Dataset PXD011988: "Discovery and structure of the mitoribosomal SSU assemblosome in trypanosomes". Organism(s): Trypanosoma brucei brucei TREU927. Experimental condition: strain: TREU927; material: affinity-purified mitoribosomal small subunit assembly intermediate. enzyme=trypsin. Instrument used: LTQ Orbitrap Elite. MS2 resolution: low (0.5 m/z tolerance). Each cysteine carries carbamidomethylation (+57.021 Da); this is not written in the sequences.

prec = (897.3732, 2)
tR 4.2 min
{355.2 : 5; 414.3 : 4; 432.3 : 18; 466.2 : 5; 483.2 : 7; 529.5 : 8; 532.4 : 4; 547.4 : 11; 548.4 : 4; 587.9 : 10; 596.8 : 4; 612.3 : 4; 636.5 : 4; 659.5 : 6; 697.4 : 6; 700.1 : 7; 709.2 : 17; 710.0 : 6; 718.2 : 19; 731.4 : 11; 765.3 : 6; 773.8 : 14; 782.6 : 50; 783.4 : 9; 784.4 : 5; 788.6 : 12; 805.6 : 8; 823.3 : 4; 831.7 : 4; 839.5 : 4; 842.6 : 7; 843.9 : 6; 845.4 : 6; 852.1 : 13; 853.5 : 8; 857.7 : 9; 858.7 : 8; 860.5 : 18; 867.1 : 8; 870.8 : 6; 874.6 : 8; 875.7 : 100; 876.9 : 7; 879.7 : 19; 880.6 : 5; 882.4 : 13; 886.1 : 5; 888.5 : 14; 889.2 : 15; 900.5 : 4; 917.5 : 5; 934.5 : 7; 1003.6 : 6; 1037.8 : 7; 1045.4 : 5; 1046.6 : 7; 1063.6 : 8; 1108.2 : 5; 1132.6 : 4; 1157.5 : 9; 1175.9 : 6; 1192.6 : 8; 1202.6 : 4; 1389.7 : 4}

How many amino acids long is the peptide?
Residue count: 14.

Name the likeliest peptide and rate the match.
1. TEEQNEEEEEDRTR 0.99

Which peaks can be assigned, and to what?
{"782.6": "y12²⁺", "718.2": "y11²⁺", "432.3": "y3", "860.5": "b7", "888.5": "prec-H2O²⁺", "547.4": "y4", "731.4": "b6", "587.9": "y9-H2O²⁺", "1063.6": "y8", "805.6": "y6", "529.5": "y4-H2O", "1192.6": "y9", "1046.6": "y8-NH3", "934.5": "y7", "917.5": "y7-NH3", "414.3": "y3-H2O", "548.4": "y4 isotope", "532.4": "y8²⁺"}

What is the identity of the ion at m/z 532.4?
m/z 532.4 is labelled y8²⁺, which refers to the last 8 residues (EEEEDRTR), charge 2+.

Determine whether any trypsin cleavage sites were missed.
n = 1; after R12.